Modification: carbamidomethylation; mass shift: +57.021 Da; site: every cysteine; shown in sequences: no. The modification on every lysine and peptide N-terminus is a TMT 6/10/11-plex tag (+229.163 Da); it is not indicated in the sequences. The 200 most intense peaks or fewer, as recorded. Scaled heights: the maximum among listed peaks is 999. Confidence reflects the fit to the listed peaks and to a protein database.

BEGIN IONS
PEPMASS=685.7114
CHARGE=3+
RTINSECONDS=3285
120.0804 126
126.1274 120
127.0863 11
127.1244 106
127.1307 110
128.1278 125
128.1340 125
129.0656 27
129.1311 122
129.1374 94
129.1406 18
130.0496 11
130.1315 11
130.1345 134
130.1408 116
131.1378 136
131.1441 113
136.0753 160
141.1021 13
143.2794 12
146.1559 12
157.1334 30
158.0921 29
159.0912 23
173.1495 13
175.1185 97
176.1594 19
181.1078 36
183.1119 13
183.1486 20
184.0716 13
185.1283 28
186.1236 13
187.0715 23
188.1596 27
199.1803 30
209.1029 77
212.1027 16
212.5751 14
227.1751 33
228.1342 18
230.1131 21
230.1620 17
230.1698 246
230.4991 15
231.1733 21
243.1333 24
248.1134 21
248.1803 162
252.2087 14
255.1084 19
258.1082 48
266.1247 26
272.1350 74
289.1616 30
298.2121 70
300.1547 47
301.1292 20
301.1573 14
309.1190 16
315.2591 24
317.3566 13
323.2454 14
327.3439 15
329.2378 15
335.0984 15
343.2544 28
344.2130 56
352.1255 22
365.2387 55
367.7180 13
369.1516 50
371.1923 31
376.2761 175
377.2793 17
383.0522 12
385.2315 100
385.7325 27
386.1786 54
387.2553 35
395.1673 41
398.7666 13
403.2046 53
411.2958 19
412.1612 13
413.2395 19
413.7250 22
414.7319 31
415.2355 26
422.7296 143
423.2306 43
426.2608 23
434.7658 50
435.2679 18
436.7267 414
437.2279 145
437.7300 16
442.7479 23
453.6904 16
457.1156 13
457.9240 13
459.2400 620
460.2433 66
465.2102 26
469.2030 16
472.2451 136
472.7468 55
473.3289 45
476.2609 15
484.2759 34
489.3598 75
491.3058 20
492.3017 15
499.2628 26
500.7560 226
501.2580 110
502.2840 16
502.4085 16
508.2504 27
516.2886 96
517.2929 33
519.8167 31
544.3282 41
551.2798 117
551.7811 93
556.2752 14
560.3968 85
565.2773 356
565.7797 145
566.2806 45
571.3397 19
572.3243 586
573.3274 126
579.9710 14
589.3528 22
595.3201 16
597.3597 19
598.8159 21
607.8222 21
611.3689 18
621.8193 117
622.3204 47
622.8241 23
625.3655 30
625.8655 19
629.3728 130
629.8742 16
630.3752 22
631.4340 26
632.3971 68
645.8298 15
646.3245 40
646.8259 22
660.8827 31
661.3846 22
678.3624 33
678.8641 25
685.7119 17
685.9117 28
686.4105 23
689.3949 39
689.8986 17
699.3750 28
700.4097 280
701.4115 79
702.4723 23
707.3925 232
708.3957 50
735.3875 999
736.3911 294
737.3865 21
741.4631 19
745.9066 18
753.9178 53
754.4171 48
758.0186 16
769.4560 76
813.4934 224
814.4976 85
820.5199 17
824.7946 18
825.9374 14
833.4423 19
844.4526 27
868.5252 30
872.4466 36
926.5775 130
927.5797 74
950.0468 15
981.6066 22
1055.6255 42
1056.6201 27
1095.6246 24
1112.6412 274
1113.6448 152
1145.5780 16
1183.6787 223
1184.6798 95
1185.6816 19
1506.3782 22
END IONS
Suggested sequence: NDLYHAGELLALLNNR, probability 0.99
Calculated monoisotopic mass: 2054.1112 Da
Precursor error: +0.6 ppm
Explained intensity: 75%
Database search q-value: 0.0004
Source protein: Acid-sensing ion channel 1 (Asic1, P55926)
Location: 106-121
Organism: Rattus norvegicus
Measured neutral mass: 2054.112 Da
Fragment ions:
126.1274  tag reporter
127.1244  tag reporter
127.1307  tag reporter
128.1278  tag reporter
128.1340  tag reporter
129.0656  internal-AG
129.1311  tag reporter
129.1374  tag reporter
129.1406  tag reporter
130.1315  tag reporter
130.1345  tag reporter
130.1408  tag reporter
131.1378  tag reporter
131.1441  tag reporter
136.0753  immonium Y
157.1334  internal-LA-CO
158.0921  y1-NH3
175.1185  y1
181.1078  internal-HA-CO
185.1283  internal-LA
187.0715  internal-GE
199.1803  internal-LL-CO
209.1029  internal-HA
227.1751  internal-LL
228.1342  internal-LN
230.1698  cleaved tag
231.1733  cleaved tag iso1
243.1333  internal-EL
258.1082  internal-AGE
266.1247  internal-HAG
272.1350  y2-NH3
289.1616  y2
298.2121  internal-LLA
300.1547  internal-GEL
301.1292  internal-YH
301.1573  internal-GEL iso1
344.2130  b1
371.1923  internal-AGEL
386.1786  y3-NH3
395.1673  internal-HAGE
403.2046  y3
411.2958  internal-LLAL
413.2395  internal-GELL
436.7267  b5²⁺
437.2279  b5²⁺ iso1
437.7300  b5²⁺ iso2
459.2400  b2
460.2433  b2 iso1
472.2451  b6²⁺
472.7468  b6²⁺ iso1
499.2628  y4-NH3
500.7560  b7²⁺
501.2580  b7²⁺ iso1
516.2886  y4
517.2929  y4 iso1
544.3282  a3
556.2752  b8-H2O²⁺
565.2773  b8²⁺
565.7797  b8²⁺ iso1
566.2806  b8²⁺ iso2
572.3243  b3
573.3274  b3 iso1
621.8193  b9²⁺
622.3204  b9²⁺ iso1
622.8241  b9²⁺ iso2
629.3728  y5
630.3752  y5 iso1
678.3624  b10²⁺
678.8641  b10²⁺ iso1
685.7119  p³⁺
700.4097  y6
701.4115  y6 iso1
707.3925  a4
708.3957  a4 iso1
735.3875  b4
736.3911  b4 iso1
813.4934  y7
814.4976  y7 iso1
844.4526  a5
872.4466  b5
926.5775  y8
927.5797  y8 iso1
1055.6255  y9
1056.6201  y9 iso1
1095.6246  y10-NH3
1112.6412  y10
1113.6448  y10 iso1
1183.6787  y11
1184.6798  y11 iso1
1185.6816  y11 iso2

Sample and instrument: Material from Rattus norvegicus was analysed. Brain proteomes of two parental rat strains and 29 HXB/BXH recombinant inbred strains were profiled by TMT-based proteomics to map genetic regulation of protein expression. Runs are fractions of pooled TMT-labelled samples, so individual strains are mixed within each run. Conditions of this sample: material: whole brain. Digestion protease: trypsin. MS2 spectra: HCD, acquired on Orbitrap Fusion.